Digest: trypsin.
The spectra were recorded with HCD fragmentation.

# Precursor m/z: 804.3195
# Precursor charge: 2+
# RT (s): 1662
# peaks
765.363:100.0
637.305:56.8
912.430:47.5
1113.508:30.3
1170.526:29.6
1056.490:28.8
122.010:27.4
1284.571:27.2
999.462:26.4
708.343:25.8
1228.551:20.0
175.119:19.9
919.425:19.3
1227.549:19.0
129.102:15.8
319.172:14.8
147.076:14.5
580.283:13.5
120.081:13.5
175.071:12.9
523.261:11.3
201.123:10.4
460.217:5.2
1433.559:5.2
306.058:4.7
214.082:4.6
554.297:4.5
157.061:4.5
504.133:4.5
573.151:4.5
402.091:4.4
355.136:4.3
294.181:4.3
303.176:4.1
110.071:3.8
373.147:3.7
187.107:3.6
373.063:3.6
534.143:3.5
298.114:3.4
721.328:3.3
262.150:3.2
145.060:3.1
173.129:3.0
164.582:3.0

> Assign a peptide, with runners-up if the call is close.
  SSC(mmts)GGGGGSFGAGGGFGSR [0.99]

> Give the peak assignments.
765.363 y(9), 637.305 y(7), 912.430 y(10), 1113.508 y(13), 1170.526 y(14), 1056.490 y(12), 1284.571 y(16), 999.462 y(11), 708.343 y(8), 1228.551 y(15) iso1, 175.119 y(1), 1227.549 y(15), 319.172 y(3), 147.076 a(2), 580.283 y(6), 120.081 immonium F, 175.071 b(2), 523.261 y(5), 1433.559 y(17), 306.058 b(3)-H2O, 157.061 b(2)-H2O, 534.143 b(7)-H2O, 262.150 y(2), 145.060 int. GS

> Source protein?
Keratin, type II cytoskeletal 1 (KRT1, P04264, Homo sapiens), residues 47 to 65.

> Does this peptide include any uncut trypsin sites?
No site was missed.

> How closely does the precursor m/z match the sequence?
Using the theoretical m/z of 804.3199, one obtains an error of -0.5 ppm.

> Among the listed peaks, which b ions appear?
b2.